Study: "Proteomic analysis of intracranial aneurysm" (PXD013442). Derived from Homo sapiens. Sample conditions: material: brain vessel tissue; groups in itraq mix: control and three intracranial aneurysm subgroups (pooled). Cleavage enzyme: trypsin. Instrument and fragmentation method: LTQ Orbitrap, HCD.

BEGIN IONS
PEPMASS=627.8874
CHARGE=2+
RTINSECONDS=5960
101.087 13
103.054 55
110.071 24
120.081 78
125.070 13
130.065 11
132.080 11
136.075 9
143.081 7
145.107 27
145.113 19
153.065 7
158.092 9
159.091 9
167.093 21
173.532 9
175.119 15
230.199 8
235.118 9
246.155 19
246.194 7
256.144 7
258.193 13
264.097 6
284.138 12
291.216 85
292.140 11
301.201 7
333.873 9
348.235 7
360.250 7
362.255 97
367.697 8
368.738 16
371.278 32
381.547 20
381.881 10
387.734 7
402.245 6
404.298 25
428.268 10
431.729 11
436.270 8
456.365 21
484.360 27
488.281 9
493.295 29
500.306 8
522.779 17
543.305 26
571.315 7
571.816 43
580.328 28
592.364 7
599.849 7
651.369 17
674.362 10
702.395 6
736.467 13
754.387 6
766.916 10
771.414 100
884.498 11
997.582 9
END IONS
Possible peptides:
* (itraq4)-LLLPWLEAR, confident
Modified residues: an iTRAQ 4-plex tag on the N-terminus | Explained intensity: 27% | Protein match: Clathrin heavy chain 1 (CLTC, Q00610) | Residues the ladder does not order: L6-E7
Labelled peaks: 175.119 -> y1, 246.155 -> y2, 488.281 -> y4, 674.362 -> y5, 771.414 -> y6, 884.498 -> y7, 997.582 -> y8, 258.193 -> b1, 371.278 -> b2, 484.360 -> b3, 158.092 -> y1-17, 754.387 -> y6-17, 230.199 -> a1, 456.365 -> a3, 159.091 -> imm. W, 145.107 -> intact tag